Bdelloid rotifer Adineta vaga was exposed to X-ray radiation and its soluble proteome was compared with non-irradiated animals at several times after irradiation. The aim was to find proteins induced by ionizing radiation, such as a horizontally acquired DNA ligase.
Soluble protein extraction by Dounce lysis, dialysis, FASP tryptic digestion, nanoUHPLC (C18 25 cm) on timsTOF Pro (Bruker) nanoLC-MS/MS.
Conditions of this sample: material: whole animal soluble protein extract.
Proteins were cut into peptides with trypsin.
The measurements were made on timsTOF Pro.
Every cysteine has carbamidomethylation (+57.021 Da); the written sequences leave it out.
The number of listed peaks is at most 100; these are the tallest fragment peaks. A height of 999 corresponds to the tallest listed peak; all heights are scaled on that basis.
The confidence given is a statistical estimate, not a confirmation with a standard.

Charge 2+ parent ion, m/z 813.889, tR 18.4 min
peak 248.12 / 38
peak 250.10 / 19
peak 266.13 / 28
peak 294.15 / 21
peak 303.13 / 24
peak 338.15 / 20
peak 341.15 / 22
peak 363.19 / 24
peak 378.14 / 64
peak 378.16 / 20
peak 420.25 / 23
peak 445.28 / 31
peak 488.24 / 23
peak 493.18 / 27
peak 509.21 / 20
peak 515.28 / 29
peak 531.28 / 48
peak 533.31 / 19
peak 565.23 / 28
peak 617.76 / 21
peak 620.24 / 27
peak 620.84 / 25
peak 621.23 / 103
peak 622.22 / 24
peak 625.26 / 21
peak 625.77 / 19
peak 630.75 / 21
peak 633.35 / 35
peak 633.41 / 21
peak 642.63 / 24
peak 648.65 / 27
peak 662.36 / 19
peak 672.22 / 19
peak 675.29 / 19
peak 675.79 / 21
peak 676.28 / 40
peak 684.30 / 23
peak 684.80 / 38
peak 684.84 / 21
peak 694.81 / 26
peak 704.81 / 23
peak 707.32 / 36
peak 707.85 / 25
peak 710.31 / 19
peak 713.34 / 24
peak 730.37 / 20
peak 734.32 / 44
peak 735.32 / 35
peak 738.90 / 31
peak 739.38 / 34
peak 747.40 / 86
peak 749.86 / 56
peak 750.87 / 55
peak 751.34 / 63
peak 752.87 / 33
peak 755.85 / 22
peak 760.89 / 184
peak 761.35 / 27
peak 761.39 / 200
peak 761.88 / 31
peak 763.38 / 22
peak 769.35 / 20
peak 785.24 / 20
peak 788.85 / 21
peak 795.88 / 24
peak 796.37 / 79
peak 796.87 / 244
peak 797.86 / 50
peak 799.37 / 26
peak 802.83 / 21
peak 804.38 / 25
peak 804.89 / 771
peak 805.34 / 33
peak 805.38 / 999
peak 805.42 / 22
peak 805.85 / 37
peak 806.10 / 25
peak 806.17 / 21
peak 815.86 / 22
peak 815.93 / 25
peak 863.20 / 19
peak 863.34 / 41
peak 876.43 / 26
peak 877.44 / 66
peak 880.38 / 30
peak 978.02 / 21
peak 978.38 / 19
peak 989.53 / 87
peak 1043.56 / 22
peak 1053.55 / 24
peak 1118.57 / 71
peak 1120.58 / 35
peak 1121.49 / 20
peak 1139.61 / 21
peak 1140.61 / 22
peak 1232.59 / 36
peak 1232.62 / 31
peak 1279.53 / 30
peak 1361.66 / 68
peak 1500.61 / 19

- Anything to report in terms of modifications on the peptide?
  No, none to report.

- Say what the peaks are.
  445.28 [y(4)] | 633.35 [y(6)] | 747.40 [y(7)] | 876.43 [y(8)] | 989.53 [y(9)] | 1118.57 [y(10)] | 1232.62 [y(11)] | 1361.66 [y(12)] | 749.86 [y(13)(2+)] | 266.13 [b(2)] | 509.21 [b(4)] | 751.34 [b(6)] | 880.38 [b(7)] | 684.30 [b(12)(2+)] | 515.28 [y(5)-NH3] | 730.37 [y(7)-NH3] | 248.12 [b(2)-H2O] | 378.14 [b(3)-NH3] | 620.24 [b(5)-H2O] | 621.23 [b(5)-NH3] | 734.32 [b(6)-NH3] | 863.34 [b(7)-NH3] | 1279.53 [b(11)-NH3] | 675.29 [b(12)-H2O(2+)] | 675.79 [b(12)-NH3(2+)] | 804.89 [precursor-H2O(2+)] | 805.38 [precursor-NH3(2+)] | 303.13 [int(NTS)] | 684.80 [b(12)(2+) M+1]

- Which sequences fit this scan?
  QHENELENTSNAIK
Probability: 0.99